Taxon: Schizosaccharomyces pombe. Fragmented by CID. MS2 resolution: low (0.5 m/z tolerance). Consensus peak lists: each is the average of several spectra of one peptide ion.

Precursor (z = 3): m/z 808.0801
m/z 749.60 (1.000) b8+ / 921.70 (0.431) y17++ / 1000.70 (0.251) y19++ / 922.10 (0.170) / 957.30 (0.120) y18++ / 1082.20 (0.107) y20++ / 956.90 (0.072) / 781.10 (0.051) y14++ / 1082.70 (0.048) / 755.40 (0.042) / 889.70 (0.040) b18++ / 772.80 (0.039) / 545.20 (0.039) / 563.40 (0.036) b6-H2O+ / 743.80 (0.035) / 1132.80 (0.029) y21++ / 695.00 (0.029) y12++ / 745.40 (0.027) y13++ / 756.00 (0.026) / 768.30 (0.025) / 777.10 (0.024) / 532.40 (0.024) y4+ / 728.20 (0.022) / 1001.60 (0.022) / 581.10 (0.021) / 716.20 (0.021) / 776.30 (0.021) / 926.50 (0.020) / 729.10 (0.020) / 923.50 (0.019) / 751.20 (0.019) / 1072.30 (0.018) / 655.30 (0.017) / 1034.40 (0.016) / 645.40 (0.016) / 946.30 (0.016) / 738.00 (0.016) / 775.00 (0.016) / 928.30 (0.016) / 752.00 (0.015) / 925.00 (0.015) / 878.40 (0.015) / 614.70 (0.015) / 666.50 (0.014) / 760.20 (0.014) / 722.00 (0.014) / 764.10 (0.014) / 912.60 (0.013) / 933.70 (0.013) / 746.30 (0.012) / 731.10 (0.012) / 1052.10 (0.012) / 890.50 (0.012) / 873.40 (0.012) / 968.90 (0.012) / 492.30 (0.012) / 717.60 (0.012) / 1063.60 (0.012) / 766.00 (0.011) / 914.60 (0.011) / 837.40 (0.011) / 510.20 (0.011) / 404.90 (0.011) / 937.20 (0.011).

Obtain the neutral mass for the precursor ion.
2421.218 Da, from (m/z − 1.00728) × 3.

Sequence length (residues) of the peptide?
Number of residues: 23.

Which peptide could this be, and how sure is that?
GTTYSAPAIATGFAM[Oxidation]HLALPM[Oxidation]LR (very strong)

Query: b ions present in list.
b8 and b18.

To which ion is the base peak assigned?
The peak at m/z 749.60 comes from b8+, that is, the first 8 residues (GTTYSAPA), charge 1+.